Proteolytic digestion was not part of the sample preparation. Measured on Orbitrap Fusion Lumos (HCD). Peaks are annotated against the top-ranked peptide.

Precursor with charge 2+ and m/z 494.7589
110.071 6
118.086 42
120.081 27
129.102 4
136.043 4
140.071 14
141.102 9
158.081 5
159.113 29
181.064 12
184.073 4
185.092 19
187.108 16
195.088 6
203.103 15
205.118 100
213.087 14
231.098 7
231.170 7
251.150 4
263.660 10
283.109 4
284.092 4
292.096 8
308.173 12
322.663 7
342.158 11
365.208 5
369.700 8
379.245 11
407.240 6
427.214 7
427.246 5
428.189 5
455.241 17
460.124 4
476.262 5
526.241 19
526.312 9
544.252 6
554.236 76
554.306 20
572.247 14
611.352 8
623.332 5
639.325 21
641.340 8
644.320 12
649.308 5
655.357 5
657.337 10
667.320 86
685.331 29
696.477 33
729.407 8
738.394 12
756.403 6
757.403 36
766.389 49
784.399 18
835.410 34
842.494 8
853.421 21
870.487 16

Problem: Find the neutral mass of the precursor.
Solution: 987.503 Da, obtained as 2 × (m/z − 1.00728).

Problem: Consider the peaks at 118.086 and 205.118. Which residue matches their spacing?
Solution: It works out to 87.032, which fits serine (S) (residue mass 87.032).

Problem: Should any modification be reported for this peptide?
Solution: The answer is no.

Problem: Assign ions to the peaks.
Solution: 110.071: imm. H; 118.086: y1; 120.081: imm. F; 187.108: y2-H2O; 195.088: int. GH; 203.103: a2; 205.118: y2; 213.087: b2-H2O; 231.098: b2; 251.150: int. HL; 308.173: int. GHL; 342.158: int. FGH; 407.240: int. GHLV; 427.214: b8-H2O(2+); 455.241: int. FGHL; 544.252: a5; 554.236: b5-H2O; 572.247: b5; 611.352: y6; 657.337: a6; 667.320: b6-H2O; 685.331: b6; 756.403: a7; 766.389: b7-H2O; 784.399: b7; 853.421: b8-H2O

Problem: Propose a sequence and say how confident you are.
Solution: ETFGHLVSV [very strong]

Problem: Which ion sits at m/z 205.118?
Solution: At m/z 205.118: y2, corresponding to the last 2 residues (SV), charge 1+.

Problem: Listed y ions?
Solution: y1, y2 and y6.

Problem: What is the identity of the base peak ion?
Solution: m/z 205.118, ion y2, the last 2 residues (SV), charge 1+.

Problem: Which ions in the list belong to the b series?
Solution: b2, b5, b6 and b7.